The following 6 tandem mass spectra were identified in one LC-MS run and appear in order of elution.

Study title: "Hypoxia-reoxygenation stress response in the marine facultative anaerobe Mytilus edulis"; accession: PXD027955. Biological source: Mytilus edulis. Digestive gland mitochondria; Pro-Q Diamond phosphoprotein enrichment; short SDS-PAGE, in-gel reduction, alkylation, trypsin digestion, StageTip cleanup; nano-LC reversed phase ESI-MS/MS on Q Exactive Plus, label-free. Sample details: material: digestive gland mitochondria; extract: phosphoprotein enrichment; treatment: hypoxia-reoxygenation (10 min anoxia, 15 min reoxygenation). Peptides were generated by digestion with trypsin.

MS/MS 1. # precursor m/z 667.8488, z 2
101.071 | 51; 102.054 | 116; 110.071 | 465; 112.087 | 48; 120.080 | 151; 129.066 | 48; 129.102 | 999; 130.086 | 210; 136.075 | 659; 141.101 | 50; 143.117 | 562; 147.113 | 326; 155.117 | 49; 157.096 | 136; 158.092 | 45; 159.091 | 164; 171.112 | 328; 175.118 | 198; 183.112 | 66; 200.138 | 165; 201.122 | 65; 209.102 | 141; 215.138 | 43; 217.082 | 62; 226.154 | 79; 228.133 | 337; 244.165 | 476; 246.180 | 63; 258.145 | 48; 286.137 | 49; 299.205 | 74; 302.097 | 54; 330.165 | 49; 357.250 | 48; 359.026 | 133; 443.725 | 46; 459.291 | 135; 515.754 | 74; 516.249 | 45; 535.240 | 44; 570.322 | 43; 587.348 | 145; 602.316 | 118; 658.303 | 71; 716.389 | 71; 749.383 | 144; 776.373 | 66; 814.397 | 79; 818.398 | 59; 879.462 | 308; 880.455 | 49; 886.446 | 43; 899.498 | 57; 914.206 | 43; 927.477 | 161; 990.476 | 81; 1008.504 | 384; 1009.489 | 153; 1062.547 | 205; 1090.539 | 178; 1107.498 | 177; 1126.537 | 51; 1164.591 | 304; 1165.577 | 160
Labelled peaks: 147.113 = y1 +K | 246.180 = y2 +V | 459.291 = y5 +GGV | 587.348 = y6 +Q | 716.389 = y7 +E | 879.462 = y8 +Y | 1008.504 = y9 +E | 1164.591 = y11 +GV | 171.112 = b2 +AV | 228.133 = b3 +G | 129.102 = y1-H2O | 130.086 = y1-NH3 | 570.322 = y6-NH3 | 990.476 = y9-H2O | 1090.539 = y10-NH3 | 143.117 = a2 | 200.138 = a3 | 157.096 = VG internal | 286.137 = GVE internal | 101.071 = immonium Q | 102.054 = immonium E | 136.075 = immonium Y
Proposed peptides:
1. AVGVEYEQGGVVK, probability 99%
PTMs: none
Elemental formula: C59H95N15O20
Intensity explained: 56%
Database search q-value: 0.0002
Order taken from the database: A1-V2, G9-V11

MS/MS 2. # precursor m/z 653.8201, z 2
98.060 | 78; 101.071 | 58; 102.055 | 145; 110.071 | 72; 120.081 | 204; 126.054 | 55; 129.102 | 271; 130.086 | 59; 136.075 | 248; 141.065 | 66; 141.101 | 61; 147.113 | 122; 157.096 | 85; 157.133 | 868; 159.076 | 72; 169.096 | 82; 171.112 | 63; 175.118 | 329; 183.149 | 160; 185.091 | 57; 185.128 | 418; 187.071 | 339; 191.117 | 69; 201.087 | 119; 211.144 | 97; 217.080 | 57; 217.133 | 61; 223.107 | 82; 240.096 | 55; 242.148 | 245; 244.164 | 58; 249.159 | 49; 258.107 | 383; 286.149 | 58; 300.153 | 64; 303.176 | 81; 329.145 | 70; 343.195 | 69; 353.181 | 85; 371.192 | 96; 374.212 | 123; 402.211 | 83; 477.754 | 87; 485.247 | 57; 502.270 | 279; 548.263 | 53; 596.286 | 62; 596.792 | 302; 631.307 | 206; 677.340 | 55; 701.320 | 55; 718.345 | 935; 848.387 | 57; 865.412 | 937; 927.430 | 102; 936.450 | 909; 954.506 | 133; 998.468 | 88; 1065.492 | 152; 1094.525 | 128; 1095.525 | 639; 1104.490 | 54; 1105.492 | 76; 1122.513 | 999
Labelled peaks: 175.118 = y1 +R | 303.176 = y2 +Q | 374.212 = y3 +A | 502.270 = y4 +Q | 631.307 = y5 +E | 718.345 = y6 +S | 865.412 = y7 +F | 936.450 = y8 +A | 1065.492 = y9 +E | 1122.513 = y10 +G | 185.128 = b2 +AL | 242.148 = b3 +G | 371.192 = b4 +E | 286.149 = y2-NH3 | 485.247 = y4-NH3 | 701.320 = y6-NH3 | 848.387 = y7-NH3 | 1105.492 = y10-NH3 | 353.181 = b4-H2O | 157.133 = a2 | 343.195 = a4 | 159.076 = GE-CO internal | 171.112 = LG internal | 187.071 = GE internal | 201.087 = EA internal | 217.080 = SE internal | 240.096 = EQ-H2O internal | 258.107 = EQ internal | 300.153 = LGE internal | 329.145 = EQA internal | 101.071 = immonium Q | 102.055 = immonium E | 120.081 = immonium F
Proposed peptides:
1. ALGEAFSEQAQR, probability 99%
PTMs: none
Elemental formula: C55H87N17O20
Intensity explained: 71%
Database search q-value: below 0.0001
Order taken from the database: A1-L2

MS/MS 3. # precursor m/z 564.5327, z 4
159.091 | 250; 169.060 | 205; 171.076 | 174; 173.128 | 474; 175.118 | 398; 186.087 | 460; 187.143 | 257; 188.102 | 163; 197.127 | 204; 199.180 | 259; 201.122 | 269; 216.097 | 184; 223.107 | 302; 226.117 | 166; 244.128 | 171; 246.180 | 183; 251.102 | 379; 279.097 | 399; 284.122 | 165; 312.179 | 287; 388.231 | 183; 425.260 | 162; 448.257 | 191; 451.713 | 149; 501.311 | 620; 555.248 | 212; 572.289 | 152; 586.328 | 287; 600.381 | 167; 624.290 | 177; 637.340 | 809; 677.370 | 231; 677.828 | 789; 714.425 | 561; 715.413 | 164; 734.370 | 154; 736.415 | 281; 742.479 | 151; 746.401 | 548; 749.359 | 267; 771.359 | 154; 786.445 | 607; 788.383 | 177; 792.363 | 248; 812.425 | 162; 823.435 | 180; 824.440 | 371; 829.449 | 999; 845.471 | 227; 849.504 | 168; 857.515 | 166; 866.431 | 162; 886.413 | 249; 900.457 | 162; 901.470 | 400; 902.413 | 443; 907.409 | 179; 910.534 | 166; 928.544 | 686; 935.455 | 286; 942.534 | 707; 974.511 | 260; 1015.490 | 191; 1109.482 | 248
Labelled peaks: 246.180 = y2 +VK | 448.257 = y4 +MA | 749.359 = y6 +WD | 886.413 = y7 +H | 677.828 = y11^2 | 734.370 = y12^2 +I | 216.097 = b2 +NT | 788.383 = b7 | 188.102 = a2 | 159.091 = immonium W
Proposed peptides:
1. NTLDDKTIPDKQHWDMAVK, probability 90%
PTMs: none
Elemental formula: C98H155N27O32S
Intensity explained: 14%
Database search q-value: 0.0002
Order taken from the database: N1-T2, L3-T7, P9-Q12, W14-D15, M16-A17, V18-K19

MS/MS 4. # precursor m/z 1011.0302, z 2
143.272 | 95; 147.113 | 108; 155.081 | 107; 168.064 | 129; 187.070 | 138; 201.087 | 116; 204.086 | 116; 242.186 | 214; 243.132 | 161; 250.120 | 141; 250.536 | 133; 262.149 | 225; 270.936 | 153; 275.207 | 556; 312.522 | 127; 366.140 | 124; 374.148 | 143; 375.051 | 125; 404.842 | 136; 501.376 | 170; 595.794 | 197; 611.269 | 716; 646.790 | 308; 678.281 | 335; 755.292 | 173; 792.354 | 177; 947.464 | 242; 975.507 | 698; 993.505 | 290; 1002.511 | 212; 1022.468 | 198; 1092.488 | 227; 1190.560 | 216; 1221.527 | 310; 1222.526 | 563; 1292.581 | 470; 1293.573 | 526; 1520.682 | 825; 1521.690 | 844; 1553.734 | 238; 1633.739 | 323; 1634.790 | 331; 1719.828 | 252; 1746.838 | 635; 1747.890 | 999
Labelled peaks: 147.113 = y1 +K | 275.207 = y2 +K | 501.376 = y4 +LL | 678.281 = b5 | 1092.488 = b9 | 1221.527 = b10 +E | 611.269 = b10^2 | 1292.581 = b11 +A | 646.790 = b11^2 | 1520.682 = b13 +VE | 1633.739 = b14 +L | 1746.838 = b15 +L | 250.120 = a2 | 1002.511 = precursor-NH3^2 | 1293.573 = b11 13C | 1521.690 = b13 13C
Proposed peptides:
1. NYREDITEAEAVELLKK, probability 99%
PTMs: none
Elemental formula: C88H145N23O31
Intensity explained: 50%
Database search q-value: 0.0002
Order taken from the database: N1-D5, I6-A9, V12-E13

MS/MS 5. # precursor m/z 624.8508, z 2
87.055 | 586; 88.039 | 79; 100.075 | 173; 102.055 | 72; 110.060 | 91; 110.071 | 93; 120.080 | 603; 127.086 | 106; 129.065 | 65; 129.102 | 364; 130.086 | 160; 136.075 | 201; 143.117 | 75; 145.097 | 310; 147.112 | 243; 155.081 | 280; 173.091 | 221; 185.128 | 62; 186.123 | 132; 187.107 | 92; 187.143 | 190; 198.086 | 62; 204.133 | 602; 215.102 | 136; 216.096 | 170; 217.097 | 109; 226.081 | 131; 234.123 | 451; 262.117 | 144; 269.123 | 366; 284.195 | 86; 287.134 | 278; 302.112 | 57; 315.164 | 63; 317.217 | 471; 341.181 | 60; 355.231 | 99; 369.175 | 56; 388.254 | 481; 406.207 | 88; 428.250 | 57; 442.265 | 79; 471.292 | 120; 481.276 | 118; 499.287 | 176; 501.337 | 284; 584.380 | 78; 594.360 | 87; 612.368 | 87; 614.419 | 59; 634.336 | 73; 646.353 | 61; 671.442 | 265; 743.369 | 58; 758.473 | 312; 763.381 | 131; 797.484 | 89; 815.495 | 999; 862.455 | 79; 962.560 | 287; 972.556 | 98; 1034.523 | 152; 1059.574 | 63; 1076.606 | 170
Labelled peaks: 147.112 = y1 +K | 204.133 = y2 +G | 317.217 = y3 +L | 388.254 = y4 +A | 501.337 = y5 +L | 614.419 = y6 +L | 671.442 = y7 +G | 758.473 = y8 +S | 815.495 = y9 +G | 962.560 = y10 +F | 1076.606 = y11 +N | 173.091 = b2 +AT | 287.134 = b3 +N | 129.102 = y1-H2O | 130.086 = y1-NH3 | 186.123 = y2-H2O | 187.107 = y2-NH3 | 797.484 = y9-H2O | 1059.574 = y11-NH3 | 155.081 = b2-H2O | 269.123 = b3-H2O | 145.097 = a2 | 185.128 = LA internal | 198.086 = TN-H2O internal | 216.096 = TN internal | 234.123 = NF-CO internal | 262.117 = NF internal | 284.195 = GLL internal | 315.164 = GSGL internal | 355.231 = GLLA internal | 87.055 = immonium N | 120.080 = immonium F
Proposed peptides:
1. ATNFGSGLLALGK, probability 99%
PTMs: none
Elemental formula: C56H93N15O17
Intensity explained: 73%
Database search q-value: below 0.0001
Order taken from the database: A1-T2

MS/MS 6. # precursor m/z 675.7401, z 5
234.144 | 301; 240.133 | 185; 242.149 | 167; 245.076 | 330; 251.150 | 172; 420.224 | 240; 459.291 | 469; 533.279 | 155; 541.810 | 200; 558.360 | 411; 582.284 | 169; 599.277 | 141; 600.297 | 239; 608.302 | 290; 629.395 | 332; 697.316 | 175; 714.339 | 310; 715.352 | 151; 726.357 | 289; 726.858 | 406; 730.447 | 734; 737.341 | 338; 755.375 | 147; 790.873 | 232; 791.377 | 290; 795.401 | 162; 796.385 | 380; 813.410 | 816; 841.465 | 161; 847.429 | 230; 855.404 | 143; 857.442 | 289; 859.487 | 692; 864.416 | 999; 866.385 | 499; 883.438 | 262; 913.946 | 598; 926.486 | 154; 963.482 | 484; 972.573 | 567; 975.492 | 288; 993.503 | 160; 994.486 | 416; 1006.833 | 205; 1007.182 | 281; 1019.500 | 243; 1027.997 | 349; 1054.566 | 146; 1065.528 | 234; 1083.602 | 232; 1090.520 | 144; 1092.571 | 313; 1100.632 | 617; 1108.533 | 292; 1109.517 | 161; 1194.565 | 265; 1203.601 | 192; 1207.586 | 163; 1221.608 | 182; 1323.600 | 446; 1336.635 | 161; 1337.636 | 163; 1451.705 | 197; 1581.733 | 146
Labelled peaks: 234.144 = y2 +SK | 420.224 = y3 +W | 608.302 = y5 +ST | 737.341 = y6 +E | 866.385 = y7 +E | 994.486 = y8 +K | 1065.528 = y9 +A | 1194.565 = y10 +E | 1323.600 = y11 +E | 1451.705 = y12 +K | 726.357 = y12^2 | 790.873 = y13^2 +E | 864.416 = y14^2 +F | 913.946 = y15^2 +V | 963.482 = y16^2 +V | 1027.997 = y17^2 +E | 1221.608 = b11 | 855.404 = y14-H2O^2 | 1019.500 = y17-NH3^2 | 847.429 = b8-H2O | 1203.601 = b11-H2O | 726.858 = y12^2 13C | 791.377 = y13^2 13C
Proposed peptides:
1. LDESGILHLDQVEVVFEKEEAKEESTWSK, probability 99%
PTMs: none
Elemental formula: C149H232N36O53
Intensity explained: 41%
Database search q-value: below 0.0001
Order taken from the database: L1-Q11, S25-T26, S28-K29
Another precursor seems to contribute: TLDNGVNVIQLETAVGAAIK (3+), giving 459.291 = y5 | 558.360 = y6 | 600.297 = b6 | 629.395 = y7 | 714.339 = b7 | 730.447 = y8 | 813.410 = b8 | 859.487 = y9 | 972.573 = y10 | 1100.632 = y11